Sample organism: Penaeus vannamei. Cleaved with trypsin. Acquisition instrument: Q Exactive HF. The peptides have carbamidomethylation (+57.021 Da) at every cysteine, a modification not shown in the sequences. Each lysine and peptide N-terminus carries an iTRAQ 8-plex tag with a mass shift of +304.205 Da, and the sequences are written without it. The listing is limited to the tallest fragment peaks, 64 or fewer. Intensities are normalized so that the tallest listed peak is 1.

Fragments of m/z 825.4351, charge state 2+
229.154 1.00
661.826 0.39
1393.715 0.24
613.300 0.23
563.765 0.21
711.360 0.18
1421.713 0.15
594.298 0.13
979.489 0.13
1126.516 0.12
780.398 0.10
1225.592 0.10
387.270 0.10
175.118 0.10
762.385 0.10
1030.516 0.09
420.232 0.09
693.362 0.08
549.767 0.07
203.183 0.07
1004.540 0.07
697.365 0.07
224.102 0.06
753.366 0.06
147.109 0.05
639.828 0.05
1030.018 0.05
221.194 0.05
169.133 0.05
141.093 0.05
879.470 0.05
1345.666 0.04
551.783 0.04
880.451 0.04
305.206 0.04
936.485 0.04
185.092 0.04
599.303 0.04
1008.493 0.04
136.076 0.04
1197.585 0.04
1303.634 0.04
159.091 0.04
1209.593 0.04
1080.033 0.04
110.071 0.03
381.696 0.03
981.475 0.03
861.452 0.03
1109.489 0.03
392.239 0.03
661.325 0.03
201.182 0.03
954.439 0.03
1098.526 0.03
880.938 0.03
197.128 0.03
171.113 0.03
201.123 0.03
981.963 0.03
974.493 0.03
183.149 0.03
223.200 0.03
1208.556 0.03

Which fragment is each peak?
mz,ion
229.154,y2 +PL
1126.516,b6
563.765,b6 2+
1225.592,b7 +V
613.300,b7 2+
661.826,b8 2+ +P
1421.713,b9 +V
711.360,b9 2+
1109.489,b6-NH3
1208.556,b7-NH3
392.239,a1
1098.526,a6
1393.715,a9
169.133,int(VP-CO)
197.128,int(VP)
136.076,immonium Y

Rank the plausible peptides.
1. DEERYEVPVPL (95%)

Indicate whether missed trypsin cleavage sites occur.
The peptide has 1, after R4.

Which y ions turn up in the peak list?
y2.

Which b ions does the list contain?
b6, b7, b8 and b9.

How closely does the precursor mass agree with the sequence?
Theoretical m/z = 825.4380, thus error = -3.5 ppm.